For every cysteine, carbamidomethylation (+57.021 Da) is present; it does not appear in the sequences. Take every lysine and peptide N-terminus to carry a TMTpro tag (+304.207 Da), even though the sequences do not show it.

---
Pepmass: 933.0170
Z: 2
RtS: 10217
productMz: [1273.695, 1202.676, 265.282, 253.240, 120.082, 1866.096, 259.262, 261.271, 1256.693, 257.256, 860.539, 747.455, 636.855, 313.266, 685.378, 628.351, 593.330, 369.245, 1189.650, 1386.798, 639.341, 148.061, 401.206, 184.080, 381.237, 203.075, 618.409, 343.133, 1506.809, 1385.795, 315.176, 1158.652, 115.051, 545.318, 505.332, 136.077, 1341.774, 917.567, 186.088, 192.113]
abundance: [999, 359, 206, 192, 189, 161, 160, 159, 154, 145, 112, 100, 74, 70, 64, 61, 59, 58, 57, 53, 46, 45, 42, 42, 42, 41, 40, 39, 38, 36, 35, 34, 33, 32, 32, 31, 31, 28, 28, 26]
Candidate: SLLELGGNNAIIAFE [0.99]
Modified residues: only the fixed ones | Chemical formula: C78[13C]7H138N18[15N]2O26 | Calculated monoisotopic mass: 1864.0267 Da | Residues whose order the peaks leave open: S1-L2, G7-N9, I12-F14
Labelled peaks:
148.061 y1
505.332 b2
618.409 b3
747.455 b4
860.539 b5
917.567 b6
1202.676 b9
1273.695 b10
1386.798 b11
1256.693 b10-NH3
115.051 internal-GG
186.088 internal-NA
120.082 imm(F)

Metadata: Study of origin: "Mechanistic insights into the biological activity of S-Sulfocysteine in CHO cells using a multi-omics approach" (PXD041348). Organism of origin: Cricetulus griseus. The sample: run type: fraction series; strain: CHO-K1 GS; material: cells; extract: tryptic peptides, high pH reversed-phase fraction; fraction: fraction 3. Proteins were proteolysed with trypsin. Source instrument: timsTOF Pro.